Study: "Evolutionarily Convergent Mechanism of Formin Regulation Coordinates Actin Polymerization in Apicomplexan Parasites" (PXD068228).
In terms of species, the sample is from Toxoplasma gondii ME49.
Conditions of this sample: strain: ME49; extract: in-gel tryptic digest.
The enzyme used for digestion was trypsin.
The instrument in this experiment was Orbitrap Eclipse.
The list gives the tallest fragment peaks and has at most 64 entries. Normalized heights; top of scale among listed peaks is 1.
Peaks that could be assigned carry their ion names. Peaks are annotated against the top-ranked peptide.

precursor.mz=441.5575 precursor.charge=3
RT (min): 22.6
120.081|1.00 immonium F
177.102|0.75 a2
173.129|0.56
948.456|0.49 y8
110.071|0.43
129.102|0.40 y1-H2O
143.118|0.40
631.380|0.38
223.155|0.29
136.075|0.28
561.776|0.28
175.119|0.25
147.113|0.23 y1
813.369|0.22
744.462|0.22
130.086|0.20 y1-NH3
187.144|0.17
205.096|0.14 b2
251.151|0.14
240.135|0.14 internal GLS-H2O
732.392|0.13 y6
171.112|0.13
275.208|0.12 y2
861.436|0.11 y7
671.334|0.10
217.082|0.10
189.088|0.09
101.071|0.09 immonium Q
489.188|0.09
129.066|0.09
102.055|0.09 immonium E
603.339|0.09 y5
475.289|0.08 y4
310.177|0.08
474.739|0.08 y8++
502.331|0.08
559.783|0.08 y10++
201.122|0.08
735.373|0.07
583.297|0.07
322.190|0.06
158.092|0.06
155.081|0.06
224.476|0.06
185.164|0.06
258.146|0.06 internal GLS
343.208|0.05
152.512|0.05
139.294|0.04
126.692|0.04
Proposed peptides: {"GFGLSEEQAEKK": "secure"}
Error: -0.5 ppm
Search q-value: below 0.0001
Species: Toxoplasma gondii
Neutral mass: 1321.651 Da
Residues the ladder does not order: G1-F2, G3-L4, A9-E10